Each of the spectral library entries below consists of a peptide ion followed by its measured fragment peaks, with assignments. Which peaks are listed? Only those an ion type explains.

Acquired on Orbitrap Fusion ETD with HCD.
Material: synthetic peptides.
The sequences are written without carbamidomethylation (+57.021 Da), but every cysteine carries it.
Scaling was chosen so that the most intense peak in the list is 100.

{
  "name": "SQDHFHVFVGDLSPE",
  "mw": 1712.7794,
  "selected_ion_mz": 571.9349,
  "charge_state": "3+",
  "mz": [102.0548, 110.0714, 120.0808, 173.1289, 185.0916, 201.1226, 227.1019, 245.1130, 272.1216, 373.1712, 419.1895, 426.1904, 499.7273, 549.2603, 577.7710, 635.2855, 691.8232, 726.3430, 735.3387, 851.3857, 944.4612, 998.4435, 1097.5094, 1269.5581],
  "ab": [4, 12, 18, 2, 2, 8, 4, 100, 2, 3, 2, 11, 13, 18, 7, 61, 6, 10, 9, 12, 3, 8, 5, 6],
  "ion": ["immonium E", "immonium H", "immonium F", "int(LS-28)", "int(SP)", "int(LS)", "y2-18", "y2", "int(VGD)", "int(GDLS)", "int(FVGD)", "b7(2+)", "b8(2+)", "b9(2+)", "b10(2+)", "b11(2+)", "b12(2+)", "b13-18(2+)", "b13(2+)", "b7", "y9-18", "b8", "b9", "b11"]
}
Assignment confidence: 99%